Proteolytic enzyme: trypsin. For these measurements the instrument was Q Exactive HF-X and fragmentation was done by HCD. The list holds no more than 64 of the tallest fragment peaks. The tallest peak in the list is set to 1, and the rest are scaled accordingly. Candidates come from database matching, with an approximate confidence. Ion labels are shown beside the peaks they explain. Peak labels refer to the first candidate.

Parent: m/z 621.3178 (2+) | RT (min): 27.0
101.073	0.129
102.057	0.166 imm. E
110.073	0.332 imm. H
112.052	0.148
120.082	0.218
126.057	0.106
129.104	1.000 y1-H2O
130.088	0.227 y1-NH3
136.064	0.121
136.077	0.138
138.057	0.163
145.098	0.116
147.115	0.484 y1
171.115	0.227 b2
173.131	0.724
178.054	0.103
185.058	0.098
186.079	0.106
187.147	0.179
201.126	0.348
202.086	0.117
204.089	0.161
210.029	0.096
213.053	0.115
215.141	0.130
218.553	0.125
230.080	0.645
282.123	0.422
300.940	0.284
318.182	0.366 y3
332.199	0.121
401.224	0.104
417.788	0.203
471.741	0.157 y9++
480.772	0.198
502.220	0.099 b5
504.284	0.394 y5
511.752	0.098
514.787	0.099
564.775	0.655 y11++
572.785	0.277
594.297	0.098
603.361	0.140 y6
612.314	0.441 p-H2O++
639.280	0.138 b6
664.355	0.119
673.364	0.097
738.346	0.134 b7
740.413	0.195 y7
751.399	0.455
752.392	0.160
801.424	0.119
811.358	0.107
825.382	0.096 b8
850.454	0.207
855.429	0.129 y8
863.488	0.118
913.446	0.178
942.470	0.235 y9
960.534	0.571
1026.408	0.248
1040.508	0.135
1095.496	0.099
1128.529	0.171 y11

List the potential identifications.
#1 IGESN(+0.98)HVSVGNK (very high, 99%)

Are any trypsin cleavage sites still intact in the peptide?
Missed cleavages: none.

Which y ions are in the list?
y1, y3, y5, y6, y7, y8, y9 and y11.

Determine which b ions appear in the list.
b2, b5, b6, b7 and b8.

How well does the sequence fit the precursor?
Expected m/z 621.3097; deviation +13.1 ppm.